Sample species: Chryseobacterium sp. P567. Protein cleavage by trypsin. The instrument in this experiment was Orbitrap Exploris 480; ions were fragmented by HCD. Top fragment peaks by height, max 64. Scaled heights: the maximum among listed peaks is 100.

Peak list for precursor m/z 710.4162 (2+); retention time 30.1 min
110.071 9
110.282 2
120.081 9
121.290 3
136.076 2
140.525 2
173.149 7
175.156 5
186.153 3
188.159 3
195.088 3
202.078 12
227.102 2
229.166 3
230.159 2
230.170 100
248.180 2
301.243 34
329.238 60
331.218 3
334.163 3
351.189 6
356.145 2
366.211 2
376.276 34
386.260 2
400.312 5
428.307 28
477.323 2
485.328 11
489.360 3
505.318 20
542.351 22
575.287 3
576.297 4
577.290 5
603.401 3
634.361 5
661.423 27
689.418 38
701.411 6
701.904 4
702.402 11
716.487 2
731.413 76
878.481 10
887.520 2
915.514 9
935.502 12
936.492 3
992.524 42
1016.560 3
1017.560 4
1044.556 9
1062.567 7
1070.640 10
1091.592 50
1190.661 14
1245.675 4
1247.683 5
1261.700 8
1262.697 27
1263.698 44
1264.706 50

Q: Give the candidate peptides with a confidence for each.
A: (tmt)-VVGGFPEEK(tmt)
Match confidence: confident, 99%

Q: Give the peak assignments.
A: 120.08 is immonium F | 227.10 is int PE | 230.17 is tag ion | 301.24 is a(1) | 329.24 is b(1) | 356.15 is int PEE | 366.21 is y(4)^2 | 376.28 is y(1) | 400.31 is a(2) | 428.31 is b(2) | 485.33 is b(3) | 505.32 is y(2) | 542.35 is b(4) | 634.36 is y(3) | 661.42 is a(5) | 689.42 is b(5) | 701.41 is prec-H2O^2 | 701.90 is prec-NH3^2 | 731.41 is y(4) | 878.48 is y(5) | 887.52 is a(7) | 915.51 is b(7) | 935.50 is y(6) | 992.52 is y(7) | 1016.56 is a(8) | 1044.56 is b(8) | 1091.59 is y(8)

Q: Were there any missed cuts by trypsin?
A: None.